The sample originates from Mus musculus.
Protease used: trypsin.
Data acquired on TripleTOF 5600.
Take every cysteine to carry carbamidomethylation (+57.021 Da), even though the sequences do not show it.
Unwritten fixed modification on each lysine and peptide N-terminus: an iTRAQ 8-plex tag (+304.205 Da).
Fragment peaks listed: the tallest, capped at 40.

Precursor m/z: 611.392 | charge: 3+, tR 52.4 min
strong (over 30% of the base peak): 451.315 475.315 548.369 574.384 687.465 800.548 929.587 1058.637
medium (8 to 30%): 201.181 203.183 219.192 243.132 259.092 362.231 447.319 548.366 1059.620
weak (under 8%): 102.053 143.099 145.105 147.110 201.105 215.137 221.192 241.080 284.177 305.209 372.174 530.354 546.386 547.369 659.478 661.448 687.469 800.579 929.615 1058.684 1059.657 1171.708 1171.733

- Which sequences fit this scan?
  GIVLLEELLPK [99%]

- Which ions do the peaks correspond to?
  102.05: immonium E | 215.14: int(LE-CO) | 241.08: int(EE-H2O) | 243.13: int(LE) | 259.09: int(EE) | 305.21: intact tag | 362.23: b1 | 372.17: int(LEE) | 447.32: a2 | 451.32: y1 | 475.32: b2 | 530.35: y2-H2O | 546.39: a3 | 548.37: y2 | 574.38: b3 | 661.45: y3 | 687.47: b4 | 800.55: b5 | 929.59: b6 | 1058.64: b7 | 1171.73: b8